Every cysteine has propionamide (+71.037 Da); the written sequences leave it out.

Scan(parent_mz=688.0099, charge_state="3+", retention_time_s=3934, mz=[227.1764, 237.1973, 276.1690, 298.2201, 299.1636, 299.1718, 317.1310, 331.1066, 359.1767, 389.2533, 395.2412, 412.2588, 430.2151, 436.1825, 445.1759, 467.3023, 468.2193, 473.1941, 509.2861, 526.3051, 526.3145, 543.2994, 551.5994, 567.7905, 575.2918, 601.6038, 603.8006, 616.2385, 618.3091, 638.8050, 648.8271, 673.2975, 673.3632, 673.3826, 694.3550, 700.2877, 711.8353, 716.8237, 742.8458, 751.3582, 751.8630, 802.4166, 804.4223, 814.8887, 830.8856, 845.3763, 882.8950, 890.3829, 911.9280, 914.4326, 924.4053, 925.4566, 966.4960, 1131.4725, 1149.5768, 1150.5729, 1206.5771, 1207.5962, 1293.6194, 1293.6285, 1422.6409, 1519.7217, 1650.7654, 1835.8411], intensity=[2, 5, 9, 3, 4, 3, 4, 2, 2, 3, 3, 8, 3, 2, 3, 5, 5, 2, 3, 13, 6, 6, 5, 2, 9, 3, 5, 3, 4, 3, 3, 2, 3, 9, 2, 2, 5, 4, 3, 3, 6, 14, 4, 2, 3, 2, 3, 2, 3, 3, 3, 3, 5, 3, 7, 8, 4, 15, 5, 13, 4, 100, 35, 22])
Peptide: LIANMPESGPSYEFHLTR
Estimated probability: 0.99
Other possibilities: none
Modifications: none
Calculated monoisotopic mass: 2060.9990 Da
Precursor error: +4.3 ppm
Explained intensity: 68%
From protein: ERO1-like protein alpha (ERO1A, Q96HE7)
Protein positions: 420-437
Measured neutral mass: 2061.008 Da
Order not fixed by the main ion series: P10-Y12, T17-R18
Explained peaks:
ion	m/z
y2+	276.1690
y3+	389.2533
y4+	526.3051
y5+	673.3826
y6+	802.4166
y9+	1149.5768
y9++	575.2918
y10+	1206.5771
y10++	603.8006
y11+	1293.6194
y12+	1422.6409
y12++	711.8353
y13+	1519.7217
y14+	1650.7654
y15++	882.8950
y16+	1835.8411
b2+	227.1764
b4+	412.2588
b5+	543.2994
y4-NH3+	509.2861
y11-NH3++	638.8050
y13-H2O++	751.3582
y13-NH3++	751.8630
internal IAN	299.1718
internal ANM	317.1310
internal IANM	430.2151
internal MPES	445.1759
y9+ 13C	1150.5729

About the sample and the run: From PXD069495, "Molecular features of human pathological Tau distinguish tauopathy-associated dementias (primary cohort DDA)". Sample from Homo sapiens. Sample details: material: cerebral cortex; clinical group: Alzheimer disease; extract: sarkosyl-insoluble fraction. Digestion of the proteins employed trypsin. The spectra were recorded on timsTOF Pro.